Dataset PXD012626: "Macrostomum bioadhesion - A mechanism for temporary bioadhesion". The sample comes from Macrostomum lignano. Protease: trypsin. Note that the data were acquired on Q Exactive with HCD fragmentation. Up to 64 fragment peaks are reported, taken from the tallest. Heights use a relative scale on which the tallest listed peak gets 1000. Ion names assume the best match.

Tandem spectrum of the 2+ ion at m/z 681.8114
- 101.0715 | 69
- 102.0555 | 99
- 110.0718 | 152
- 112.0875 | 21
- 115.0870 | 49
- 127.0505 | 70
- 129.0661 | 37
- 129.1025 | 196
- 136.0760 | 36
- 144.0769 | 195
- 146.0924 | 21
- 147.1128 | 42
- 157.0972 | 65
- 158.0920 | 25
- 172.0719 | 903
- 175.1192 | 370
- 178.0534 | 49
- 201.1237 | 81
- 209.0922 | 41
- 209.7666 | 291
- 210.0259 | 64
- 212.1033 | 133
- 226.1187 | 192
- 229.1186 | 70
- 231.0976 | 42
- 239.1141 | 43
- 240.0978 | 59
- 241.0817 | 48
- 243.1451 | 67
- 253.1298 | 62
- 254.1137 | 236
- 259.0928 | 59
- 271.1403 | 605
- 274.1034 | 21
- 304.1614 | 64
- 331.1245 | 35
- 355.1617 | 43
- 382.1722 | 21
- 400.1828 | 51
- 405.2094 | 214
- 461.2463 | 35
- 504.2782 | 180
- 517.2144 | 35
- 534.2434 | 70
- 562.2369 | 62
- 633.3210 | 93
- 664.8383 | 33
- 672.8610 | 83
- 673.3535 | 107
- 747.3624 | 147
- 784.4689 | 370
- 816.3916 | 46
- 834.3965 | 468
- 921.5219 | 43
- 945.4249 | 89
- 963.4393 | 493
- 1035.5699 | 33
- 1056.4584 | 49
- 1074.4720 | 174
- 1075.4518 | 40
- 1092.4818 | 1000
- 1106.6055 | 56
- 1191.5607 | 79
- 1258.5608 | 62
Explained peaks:
  102.0555 immonium E
  112.0875 immonium R-NH3
  129.1025 int GV-CO
  144.0769 a2
  157.0972 int GV
  158.0920 y1-NH3
  172.0719 b2
  175.1192 y1
  201.1237 int VT
  229.1186 int VE
  231.0976 int TE
  241.0817 int EE-H2O
  243.1451 a3
  253.1298 b3-H2O
  254.1137 b3-NH3
  259.0928 int EE
  271.1403 b3
  304.1614 y2
  331.1245 int ESN
  382.1722 b4-H2O
  400.1828 b4
  405.2094 y3
  504.2782 y4
  633.3210 y5
  747.3624 y6
  816.3916 y7-H2O
  834.3965 y7
  945.4249 y8-H2O
  963.4393 y8
  1074.4720 y9-H2O
  1075.4518 y9-NH3
  1092.4818 y9
  1191.5607 y10
Matches: {"NGVEESNEVTER": "very strong, 99%"}
Calculated monoisotopic mass: 1361.6059 Da; Mass error: +1.7 ppm; Share of listed intensity explained: 72%; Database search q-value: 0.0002; Precursor neutral mass: 1361.608 Da; Residues the ladder does not order: N1-G2